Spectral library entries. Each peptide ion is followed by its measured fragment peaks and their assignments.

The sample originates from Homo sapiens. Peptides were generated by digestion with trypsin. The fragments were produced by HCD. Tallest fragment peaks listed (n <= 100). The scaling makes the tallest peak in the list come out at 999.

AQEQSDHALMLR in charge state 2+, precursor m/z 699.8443
- 101.072 (167) Imm-Q
- 102.056 (163) Imm-E
- 110.072 (601) Imm-H
- 116.071 (105)
- 117.972 (78)
- 120.081 (392)
- 129.067 (133)
- 129.103 (101)
- 130.087 (91)
- 130.097 (87)
- 136.076 (259)
- 145.098 (171)
- 157.134 (110)
- 160.043 (128)
- 173.092 (293)
- 175.120 (433) y1
- 181.140 (112)
- 183.077 (354) b2-NH3
- 185.128 (147)
- 187.108 (95)
- 199.181 (671)
- 200.103 (999) b2
- 207.114 (285)
- 210.027 (97)
- 217.098 (125)
- 219.295 (81)
- 224.996 (325)
- 225.098 (80)
- 227.176 (130)
- 240.100 (120)
- 241.084 (113)
- 258.108 (112)
- 259.094 (143)
- 277.832 (94)
- 287.174 (91)
- 288.135 (241)
- 288.203 (170) y2
- 321.179 (150)
- 329.145 (157) b3
- 346.969 (123)
- 361.200 (94)
- 364.978 (98)
- 375.246 (340)
- 419.243 (346) y3
- 458.260 (82)
- 460.207 (145)
- 472.284 (105)
- 488.331 (146)
- 527.759 (124)
- 532.330 (151) y4
- 585.342 (380)
- 591.793 (140) y10-NH3++
- 600.298 (459) y10++
- 603.366 (565) y5
- 603.813 (131)
- 620.262 (455)
- 626.990 (104)
- 635.324 (83)
- 655.320 (164) y11-H2O++
- 655.817 (462) y11-NH3++
- 661.316 (90)
- 664.812 (116)
- 670.347 (90)
- 674.314 (88)
- 682.334 (313)
- 682.823 (149)
- 688.352 (148)
- 689.378 (83)
- 691.342 (354) prec-NH3++
- 716.905 (98)
- 740.424 (660) y6
- 741.437 (160)
- 762.374 (176)
- 762.875 (389)
- 763.381 (563)
- 775.391 (100)
- 790.433 (164)
- 795.331 (167)
- 814.399 (103)
- 817.897 (130)
- 818.379 (115)
- 826.896 (648)
- 837.426 (91)
- 838.429 (123) y7-NH3
- 855.458 (271) y7
- 862.459 (114)
- 867.364 (130) b8
- 883.434 (379)
- 904.486 (146)
- 905.474 (125)
- 942.480 (712) y8
- 980.447 (131) b9
- 1030.563 (95)
- 1033.467 (127)
- 1034.536 (572)
- 1070.551 (414) y9
- 1071.536 (311)
- 1082.498 (140)
- 1083.496 (168)
- 1199.579 (727) y10
Confidence in the match: very high, 99%

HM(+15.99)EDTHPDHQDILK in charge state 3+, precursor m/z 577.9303
- 110.072 (764) Imm-H
- 129.102 (280) y1-H2O
- 130.086 (300) y1-NH3
- 138.066 (36)
- 147.113 (462) y1
- 193.108 (76)
- 195.087 (64)
- 204.077 (73)
- 213.992 (81)
- 221.103 (152) b2-CH4SO
- 232.003 (60)
- 239.094 (108)
- 239.114 (238) internal TH
- 255.019 (85)
- 256.002 (270)
- 256.998 (88)
- 260.196 (231) y2
- 265.998 (58)
- 266.994 (122)
- 273.031 (116)
- 274.014 (105)
- 280.013 (117)
- 284.009 (193)
- 285.101 (153) b2
- 297.031 (115)
- 299.061 (127)
- 338.147 (108)
- 350.146 (35) b3-CH4SO
- 352.142 (92)
- 355.070 (847)
- 357.068 (60)
- 370.145 (163)
- 373.282 (173) y3
- 377.215 (105) y6++
- 381.151 (70) internal DHQ
- 384.142 (122) b6++
- 432.506 (88)
- 434.729 (36) y7++
- 453.838 (286)
- 453.964 (113)
- 454.972 (468)
- 455.969 (111)
- 458.181 (37)
- 464.968 (71)
- 465.173 (263) b4-CH4SO
- 465.954 (212)
- 474.249 (150) y8-H2O++
- 478.974 (169)
- 479.968 (92)
- 480.961 (89)
- 482.201 (103)
- 483.188 (37)
- 483.255 (788) y8++
- 488.309 (37) y4
- 490.182 (128) b8++
- 490.956 (36)
- 491.866 (62)
- 496.992 (175)
- 509.992 (71)
- 529.171 (412) b4
- 550.346 (82)
- 550.593 (59)
- 550.925 (78)
- 556.597 (999) prec-CH4SO+++
- 558.713 (65) b9++
- 566.220 (107) b5-CH4SO
- 571.927 (73) prec-H2O+++
- 572.262 (87) prec-H2O+++ iso1
- 593.227 (192) internal PDHQD
- 602.311 (302) y10++
- 611.722 (53)
- 612.216 (136) b5-H2O
- 616.366 (80) y5
- 630.219 (207) b5
- 648.256 (437)
- 671.248 (94) b11-H2O++
- 675.289 (106)
- 680.254 (731) b11++
- 685.270 (65)
- 690.802 (68)
- 703.275 (157) b6-CH4SO
- 704.796 (170)
- 706.311 (116) internal PDHQDI
- 722.797 (150)
- 724.346 (116) y12++
- 736.798 (229) b12++
- 739.275 (125)
- 749.266 (90) b6-H2O
- 752.844 (37)
- 753.429 (268) y6
- 760.383 (116)
- 761.839 (67)
- 765.863 (215) y13-CH4SO++
- 767.273 (228) b6
- 793.339 (117) b13++
- 797.863 (248) y13++
- 819.398 (110)
- 868.455 (96) y7
- 965.504 (789) y8
- 979.346 (59) b8
Confidence in the match: very high, 99%

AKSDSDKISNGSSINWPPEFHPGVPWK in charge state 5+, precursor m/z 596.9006
- 110.072 (55) Imm-H
- 120.081 (67) Imm-F
- 129.102 (376) y1-H2O
- 130.065 (166)
- 130.086 (39) y1-NH3
- 132.081 (76)
- 136.076 (64)
- 147.113 (70) y1
- 159.092 (999) Imm-W
- 170.060 (32)
- 173.129 (136) internal IS-CO
- 175.119 (41)
- 187.087 (55)
- 187.144 (41)
- 197.129 (30) internal VP
- 199.107 (30) internal PE-CO
- 200.139 (105) b2
- 201.123 (135) internal IS
- 214.155 (71)
- 227.102 (45) internal PE
- 228.134 (17) internal IN
- 230.114 (32)
- 233.165 (37)
- 242.150 (33)
- 256.145 (62) internal WP-CO
- 261.160 (34)
- 269.160 (32) b3-H2O
- 273.135 (83) internal NW-CO
- 284.104 (55)
- 284.139 (78) internal WP
- 285.135 (27) internal FH
- 301.129 (31) internal NW
- 333.190 (29) y2
- 338.181 (33)
- 342.197 (77) y6++
- 374.171 (28) internal PEF
- 422.734 (58)
- 430.244 (235) y3
- 430.893 (207) y11+++
- 431.221 (179)
- 451.266 (50)
- 461.170 (29)
- 471.227 (16)
- 490.253 (32)
- 511.229 (42) internal PEFH
- 528.775 (32)
- 548.779 (16) y9++
- 549.269 (18)
- 550.333 (47)
- 559.278 (43)
- 573.279 (17)
- 575.329 (27)
- 579.302 (18)
- 580.292 (48)
- 587.824 (205)
- 603.285 (40)
- 604.263 (32) b6
- 608.280 (100) internal PPEFH
- 621.786 (60)
- 630.298 (78) b13-H2O++
- 630.793 (88) b13-NH3++
- 632.339 (17)
- 636.821 (30) y11-H2O++
- 637.836 (17)
- 639.304 (101) b13++
- 645.834 (862) y11++
- 651.381 (94)
- 674.350 (33)
- 681.847 (40)
- 683.391 (172) y6
- 686.838 (33) b14-H2O++
- 687.337 (95) b14-NH3++
- 695.843 (60) b14++
- 696.834 (17)
- 724.353 (34)
- 730.356 (112) y12-NH3++
- 731.400 (31)
- 732.393 (48)
- 739.367 (45)
- 743.864 (35) b15-H2O++
- 744.351 (52) b15-NH3++
- 752.867 (169) b15++
- 753.367 (253) b15++ iso1
- 759.368 (213)
- 764.372 (65)
- 820.447 (28) y7
- 832.408 (33)
- 837.451 (34)
- 846.413 (39)
- 861.431 (125)
- 869.318 (29)
- 879.474 (65)
- 951.505 (106)
- 967.505 (32) y8
- 979.499 (28)
- 992.554 (41)
- 1047.507 (37)
- 1144.548 (17)
- 1193.608 (57) y10
- 1290.645 (31) y11
Confidence in the match: very high, 99%

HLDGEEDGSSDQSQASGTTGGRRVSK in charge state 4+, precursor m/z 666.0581
- 101.071 (30) Imm-Q
- 102.055 (57) Imm-E
- 110.071 (78) Imm-H
- 130.050 (49)
- 133.061 (27)
- 147.113 (49) y1
- 157.061 (51)
- 203.067 (64) internal SD
- 214.082 (26)
- 216.097 (56) internal QS
- 220.093 (21)
- 223.155 (60) a2
- 227.065 (23) internal ED-H2O
- 244.092 (64) internal DQ
- 245.076 (31) internal ED
- 251.150 (151) b2
- 260.089 (21) internal DGS
- 260.195 (27)
- 331.123 (25) internal SDQ
- 341.143 (25) b6++
- 348.165 (22) b3-H2O
- 355.069 (26)
- 359.029 (128)
- 366.175 (55) b3
- 375.225 (21)
- 389.650 (24) b7-H2O++
- 398.656 (21) b7++
- 418.163 (29) b8-H2O++
- 423.197 (28) b4
- 427.168 (27) b8++
- 429.088 (81)
- 447.681 (21)
- 448.181 (24)
- 452.673 (21)
- 456.686 (59)
- 461.678 (81) b9-H2O++
- 470.684 (21) b9++
- 489.258 (30)
- 496.189 (24)
- 501.266 (77)
- 505.196 (79) b10-H2O++
- 507.266 (26) y15+++
- 509.788 (85) y10++
- 524.777 (51)
- 545.954 (60)
- 550.243 (24)
- 550.747 (69)
- 552.240 (301) b5
- 553.308 (380) y11++
- 553.703 (55)
- 562.712 (46) b11-H2O++
- 568.949 (60)
- 571.722 (22) b11++
- 574.620 (73) y17+++
- 580.293 (27)
- 588.825 (650) y12++
- 626.725 (38)
- 632.324 (110)
- 644.337 (75) y13-NH3++
- 648.294 (28)
- 648.786 (24)
- 652.858 (413) y13++
- 653.042 (102)
- 655.819 (31)
- 656.308 (53)
- 657.044 (29)
- 657.295 (57)
- 657.549 (61)
- 662.058 (21)
- 662.300 (22)
- 663.269 (22) b6-H2O
- 679.254 (27) b13++
- 681.280 (253) b6
- 687.355 (57) y14-H2O++
- 687.864 (123) y14-NH3++
- 696.370 (999) y14++
- 696.760 (23)
- 742.876 (23)
- 743.388 (39)
- 751.395 (71) y15-H2O++
- 751.887 (249) y15-NH3++
- 753.862 (53)
- 760.400 (352) y15++
- 796.308 (144) b7
- 800.887 (26)
- 809.407 (88) y16-NH3++
- 817.912 (369) y16++
- 835.323 (30) b8-H2O
- 852.923 (116) y17-NH3++
- 853.320 (258) b8
- 861.428 (259) y17++
- 904.338 (21)
- 904.943 (74) y18++
- 922.355 (100) b9-H2O
- 933.447 (74) y19++
- 940.366 (178) b9
- 990.955 (47) y20++
- 1009.379 (44) b10-H2O
- 1027.383 (57) b10
- 1142.410 (56) b11
Confidence in the match: very high, 99%

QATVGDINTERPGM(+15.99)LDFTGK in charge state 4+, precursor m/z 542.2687
- 101.071 (142) a1
- 110.071 (66)
- 116.053 (131)
- 120.081 (446) Imm-F
- 129.102 (555) y1-H2O
- 130.065 (119)
- 130.086 (376) y1-NH3
- 133.061 (111)
- 136.076 (240)
- 147.113 (682) y1
- 155.081 (188) internal PG
- 157.133 (122)
- 172.108 (132) a2
- 173.128 (437) internal TV-CO
- 183.112 (70) internal TV-H2O
- 185.165 (74)
- 186.124 (173) y2-H2O
- 187.090 (204)
- 187.107 (68) y2-NH3
- 191.117 (129)
- 200.102 (147) b2
- 201.123 (355) internal TV
- 204.134 (423) y2
- 228.112 (120)
- 228.133 (106) internal IN
- 229.117 (144) internal DI
- 251.149 (125)
- 256.107 (154)
- 258.145 (147) internal TVG
- 272.124 (195) internal VGD
- 276.155 (74)
- 283.142 (221) b3-H2O
- 305.181 (244) y3
- 311.138 (139)
- 337.188 (283)
- 355.197 (212)
- 365.182 (134)
- 373.170 (137) internal TVGD
- 382.207 (163) b4-H2O
- 383.193 (239) b4-NH3
- 389.238 (76)
- 398.236 (126)
- 401.238 (64)
- 439.228 (134) b5-H2O
- 452.251 (362) y4
- 457.585 (477)
- 473.561 (136)
- 488.570 (73)
- 488.898 (156)
- 514.761 (136)
- 515.262 (163)
- 515.757 (122)
- 549.779 (150)
- 554.257 (999) b6-H2O
- 567.275 (134) y5
- 569.289 (209) y10++
- 572.267 (480) b6
- 577.928 (121)
- 586.265 (75)
- 597.822 (69)
- 601.809 (133) y11-CH4SO++
- 606.322 (66)
- 620.342 (72)
- 633.808 (462) y11++
- 637.348 (350)
- 640.359 (67)
- 646.799 (128)
- 652.338 (313) y12-CH4SO++
- 652.828 (228)
- 667.344 (75) b7-H2O
- 675.332 (138) y12-H2O++
- 682.348 (70)
- 684.334 (690) y12++
- 685.346 (485) b7
- 685.873 (471)
- 686.363 (200)
- 689.336 (194)
- 689.824 (70)
- 691.374 (75)
- 699.347 (160)
- 700.347 (363)
- 700.848 (405)
- 701.332 (292)
- 708.379 (66)
- 709.360 (351) y13-CH4SO++
- 723.345 (72)
- 723.832 (157)
- 732.353 (539) y13-H2O++
- 732.846 (834) y13-NH3++
- 741.359 (506) y13++
- 786.367 (67)
- 789.385 (75) y14-NH3++
- 798.425 (137)
- 803.384 (292)
- 823.404 (153)
- 866.449 (155)
- 868.411 (261)
- 869.428 (66)
- 873.510 (104)
- 875.905 (72)
Confidence in the match: very high, 99%